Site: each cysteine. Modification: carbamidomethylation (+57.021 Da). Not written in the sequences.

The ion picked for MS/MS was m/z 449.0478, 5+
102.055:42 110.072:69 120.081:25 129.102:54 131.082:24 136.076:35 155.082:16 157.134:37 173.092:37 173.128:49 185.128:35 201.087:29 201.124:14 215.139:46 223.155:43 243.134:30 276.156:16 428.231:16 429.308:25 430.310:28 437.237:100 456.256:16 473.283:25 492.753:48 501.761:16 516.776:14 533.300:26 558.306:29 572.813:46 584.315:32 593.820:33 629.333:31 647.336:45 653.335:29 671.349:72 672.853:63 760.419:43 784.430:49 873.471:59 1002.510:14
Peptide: VREAQSLISAAIEPDKKEEK
Confidence: 99%
Next best: none found
Calculated mass: 2240.2012 Da
Share of listed intensity explained: 72%
Bonds covered: 12 of 19
Neutral mass: 2240.203 Da
Residues whose order the peaks leave open: V1-A4, P14-K16, K17-E18, E19-K20
Identified fragments:
102.055 42 immonium E
110.072 69 ?
120.081 25 b2-17^2
129.102 54 y1-18
131.082 24 ?
136.076 35 ?
155.082 16 ?
157.134 37 internal AI-28
173.092 37 internal EA-28
173.128 49 internal SL-28
185.128 35 internal AI
201.087 29 internal EA
201.124 14 internal SL
215.139 46 internal IE-28
223.155 43 ?
243.134 30 internal IE
276.156 16 y2
428.231 16 y7-18^2
429.308 25 ?
430.310 28 ?
437.237 100 y7^2
456.256 16 b4
473.283 25 ?
492.753 48 y8-18^2
501.761 16 y8^2
516.776 14 ?
533.300 26 y4
558.306 29 y9^2
572.813 46 ?
584.315 32 b5
593.820 33 y10^2
629.333 31 y11^2
647.336 45 ?
653.335 29 b6-18
671.349 72 b6
672.853 63 y12^2
760.419 43 ?
784.430 49 b7
873.471 59 y7
1002.510 14 y8

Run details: The material is from Homo sapiens. Sample conditions: extract: whole proteome; method: triplex SILAC (light/medium/heavy), basic reversed-phase fractionation, Q Exactive; silac mix: light DMSO, medium lenalidomide 1 uM, heavy lenalidomide 10 uM; fraction: 08. The proteins underwent trypsin digestion. Fragment ions were generated by HCD.